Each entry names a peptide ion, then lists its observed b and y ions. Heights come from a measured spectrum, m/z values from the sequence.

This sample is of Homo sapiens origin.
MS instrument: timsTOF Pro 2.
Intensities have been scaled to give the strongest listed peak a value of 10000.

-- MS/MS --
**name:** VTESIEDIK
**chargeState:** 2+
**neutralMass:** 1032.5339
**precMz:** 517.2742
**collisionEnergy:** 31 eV
peak_mz	I(rel)	Ion
375.224	10000	y3
504.266	3940	y4
530.282	7588	b5
617.350	3447	y5
659.325	2610	b6
704.383	5962	y6
833.425	9507	y7
934.473	5269	y8

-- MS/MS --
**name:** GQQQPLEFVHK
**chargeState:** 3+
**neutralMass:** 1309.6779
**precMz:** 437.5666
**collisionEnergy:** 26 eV
peak_mz	I(rel)	Ion
284.172	6069	y2
314.146	9585	b3
383.240	9048	y3
435.248	10000	y7(2+)
530.309	4048	y4
659.351	6548	y5
772.435	8750	y6
869.488	8569	y7

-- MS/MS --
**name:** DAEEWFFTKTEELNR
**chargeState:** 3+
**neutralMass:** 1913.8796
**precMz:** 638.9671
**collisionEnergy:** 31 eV
peak_mz	I(rel)	Ion
316.114	4978	b3
402.246	4756	y3
445.157	4399	b4
445.241	7290	y7(2+)
495.764	7378	y8(2+)
531.289	5513	y4
569.299	7109	y9(2+)
631.236	4268	b5
642.833	7998	y10(2+)
660.331	2444	y5
735.872	6846	y11(2+)
761.379	5688	y6
778.304	5112	b6
800.394	10000	y12(2+)
864.915	4490	y13(2+)
889.474	3867	y7
990.521	6177	y8
1137.590	2444	y9

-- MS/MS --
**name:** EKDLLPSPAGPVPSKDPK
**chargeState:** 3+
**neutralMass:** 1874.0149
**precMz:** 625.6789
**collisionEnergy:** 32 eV
peak_mz	I(rel)	Ion
244.166	8013	y2
336.190	4006	y6(2+)
348.700	3101	b6(2+)
373.172	2515	b3
462.761	4648	y9(2+)
476.261	4385	b9(2+)
486.256	3420	b4
487.287	2368	y4
546.806	4270	y11(2+)
553.298	3508	b11(2+)
599.340	3157	b5
638.848	10000	y13(2+)
671.372	4065	y6
695.390	6201	y14(2+)
696.393	3655	b6
770.441	1228	y7
783.425	3215	b7
809.446	3508	y16(2+)
816.436	4854	b16(2+)
864.962	5264	b17(2+)
867.493	4590	y8
924.515	2164	y9
951.515	2778	b9
995.552	2515	y10
1008.536	2222	b10
1092.605	1930	y11
1204.657	2954	b12

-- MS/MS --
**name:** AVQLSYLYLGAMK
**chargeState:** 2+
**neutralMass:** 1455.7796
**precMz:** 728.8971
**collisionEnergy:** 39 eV
peak_mz	I(rel)	Ion
278.153	7339	y2
299.171	5977	b3
349.190	10000	y3
519.296	5029	y5
682.359	6982	y6
775.435	4319	b7
795.443	5620	y7
958.507	5146	y8
1045.539	7158	y9
1158.623	6450	y10

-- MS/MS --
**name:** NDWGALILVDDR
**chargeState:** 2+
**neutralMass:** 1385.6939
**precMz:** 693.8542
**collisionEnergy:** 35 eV
peak_mz	I(rel)	Ion
290.146	6040	y2
405.173	5635	y3
473.178	6528	b4
504.241	4490	y4
544.215	5308	b5
617.325	4734	y5
657.299	5552	b6
730.409	10000	y6
843.493	9512	y7
883.467	1143	b8
914.531	3755	y8
971.552	5552	y9
1157.631	3796	y10

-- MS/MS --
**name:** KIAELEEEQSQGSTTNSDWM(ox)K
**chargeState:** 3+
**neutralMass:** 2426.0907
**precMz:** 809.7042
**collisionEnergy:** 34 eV
peak_mz	I(rel)	Ion
242.186	7549	b2
294.148	3601	y2
442.266	6362	b4
471.743	9385	b8(2+)
480.228	7051	y3
499.716	7012	y8(2+)
535.772	1801	b9(2+)
543.232	5171	y9(2+)
555.350	7163	b5
571.743	7124	y10(2+)
579.288	5747	b10(2+)
595.254	3562	y4
635.772	10000	y11(2+)
643.317	7891	b11(2+)
671.828	7700	b12(2+)
679.288	4712	y12(2+)
682.286	8853	y5
684.393	6592	b6
715.344	6821	b13(2+)
743.317	3218	y13(2+)
765.868	5825	b14(2+)
796.329	8276	y6
813.435	6055	b7
816.392	2988	b15(2+)
872.360	3909	y15(2+)
873.413	7358	b16(2+)
897.377	4712	y7
916.929	4675	b17(2+)
936.881	5439	y16(2+)
942.478	5898	b8
974.443	3945	b18(2+)
993.423	4905	y17(2+)
998.425	4675	y8
1057.945	5825	y18(2+)
1067.482	5557	b19(2+)
1070.536	2184	b9
1085.457	1571	y9
1142.478	4712	y10
1157.568	1111	b10
1285.627	4941	b11
1342.649	421	b12
1357.569	3372	y12
1429.681	996	b13

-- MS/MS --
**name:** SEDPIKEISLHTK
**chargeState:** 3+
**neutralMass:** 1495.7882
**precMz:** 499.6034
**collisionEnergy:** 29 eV
peak_mz	I(rel)	Ion
478.282	6997	y8(2+)
498.303	10000	y4
542.246	7339	b5
583.351	7568	y10(2+)
585.336	4146	y5
640.864	9468	y11(2+)
698.420	2510	y6
705.385	9658	y12(2+)
799.383	2812	b7
827.462	4866	y7
1112.583	4031	b10

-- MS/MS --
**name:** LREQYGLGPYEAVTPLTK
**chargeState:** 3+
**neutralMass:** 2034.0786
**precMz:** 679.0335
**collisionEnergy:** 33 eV
peak_mz	I(rel)	Ion
248.160	3503	y2
270.192	2876	b2
374.193	4338	b6(2+)
399.235	2622	b3
430.735	232	b7(2+)
458.297	6123	y4
459.246	255	b8(2+)
507.772	5894	b9(2+)
527.294	4780	b4
559.345	10000	y5
559.808	4385	y10(2+)
588.319	10000	y11(2+)
589.304	2854	b10(2+)
644.861	2437	y12(2+)
658.413	2737	y6
673.372	8770	y13(2+)
689.344	4131	b12(2+)
690.357	3667	b5
729.451	8516	y7
747.378	4060	b6
858.493	7168	y8
860.462	5776	b7
917.484	8213	b8
1021.556	2622	y9
1118.609	3364	y10
1175.631	649	y11

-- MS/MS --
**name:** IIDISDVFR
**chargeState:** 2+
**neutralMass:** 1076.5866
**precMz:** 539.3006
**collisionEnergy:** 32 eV
peak_mz	I(rel)	Ion
227.175	5347	b2
322.187	3159	y2
342.202	4465	b3
421.256	2517	y3
536.283	3682	y4
542.318	2067	b5
623.315	8599	y5
736.399	4751	y6
851.426	10000	y7
964.510	2898	y8

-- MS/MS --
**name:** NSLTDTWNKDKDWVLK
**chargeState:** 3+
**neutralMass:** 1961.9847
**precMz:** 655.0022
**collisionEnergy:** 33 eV
peak_mz	I(rel)	Ion
315.166	5913	b3
416.214	6724	b4
545.345	4426	y4
588.270	10000	b10(2+)
632.289	4382	b6
716.883	7871	y11(2+)
774.396	6343	y12(2+)
788.466	3447	y6
824.920	6255	y13(2+)
852.405	5449	b14(2+)
881.462	8892	y14(2+)
903.493	3701	y7
924.978	5786	y15(2+)
1031.588	6851	y8

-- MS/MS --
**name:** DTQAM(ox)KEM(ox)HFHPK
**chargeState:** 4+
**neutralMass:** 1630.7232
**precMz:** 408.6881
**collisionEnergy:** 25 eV
peak_mz	I(rel)	Ion
244.166	2827	y2
381.224	5444	y3
406.697	10000	y6(2+)
535.266	6538	y8(2+)
608.784	7847	y9(2+)
644.302	6499	y10(2+)
665.352	7383	y5
812.387	6411	y6
941.430	3037	y7

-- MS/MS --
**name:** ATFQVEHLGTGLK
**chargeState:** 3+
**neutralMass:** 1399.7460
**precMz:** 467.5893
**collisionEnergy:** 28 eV
peak_mz	I(rel)	Ion
317.218	3130	y3
418.266	5576	y4
475.287	6367	y5
477.274	4963	y9(2+)
541.304	4641	y10(2+)
547.287	5649	b5
588.372	3850	y6
614.838	10000	y11(2+)
665.362	7017	y12(2+)
725.430	5361	y7
854.473	3562	y8
953.541	2986	y9

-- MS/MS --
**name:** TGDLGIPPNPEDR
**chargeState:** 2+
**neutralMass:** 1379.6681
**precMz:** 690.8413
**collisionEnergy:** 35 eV
peak_mz	I(rel)	Ion
274.103	3047	b3
444.209	3025	b5
516.241	2164	y4
557.293	2732	b6
630.284	2583	y5
654.346	1177	b7
727.337	924	y6
824.390	10000	y7
994.495	2164	y9
1107.579	1428	y10